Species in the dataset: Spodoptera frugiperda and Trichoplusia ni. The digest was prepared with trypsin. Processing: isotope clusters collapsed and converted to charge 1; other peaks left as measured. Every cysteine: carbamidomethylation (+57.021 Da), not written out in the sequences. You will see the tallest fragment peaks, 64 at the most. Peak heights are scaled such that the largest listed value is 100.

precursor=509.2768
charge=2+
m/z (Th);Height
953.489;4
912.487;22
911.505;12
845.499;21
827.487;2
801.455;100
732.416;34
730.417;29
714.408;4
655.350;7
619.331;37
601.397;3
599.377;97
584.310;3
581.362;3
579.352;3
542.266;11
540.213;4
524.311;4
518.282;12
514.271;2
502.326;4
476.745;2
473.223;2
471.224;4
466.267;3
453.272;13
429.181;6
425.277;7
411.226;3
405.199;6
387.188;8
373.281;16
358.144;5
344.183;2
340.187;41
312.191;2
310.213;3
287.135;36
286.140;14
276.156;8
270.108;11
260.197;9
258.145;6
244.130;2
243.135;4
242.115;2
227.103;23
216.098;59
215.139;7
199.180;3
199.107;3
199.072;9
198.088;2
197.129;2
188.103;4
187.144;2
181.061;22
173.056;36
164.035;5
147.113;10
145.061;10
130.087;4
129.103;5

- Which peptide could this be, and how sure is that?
  (+43.01)-ELLTLEEK, high

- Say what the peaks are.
  147.113 -> y1 | 276.156 -> y2 | 405.199 -> y3 | 518.282 -> y4 | 619.331 -> y5 | 732.416 -> y6 | 845.499 -> y7 | 173.056 -> b1 | 286.140 -> b2 | 129.103 -> y1-H2O | 130.087 -> y1-NH3 | 387.188 -> y3-H2O | 714.408 -> y6-H2O | 827.487 -> y7-H2O | 145.061 -> a1 | 258.145 -> a2 | 344.183 -> TLE internal | 473.223 -> TLEE internal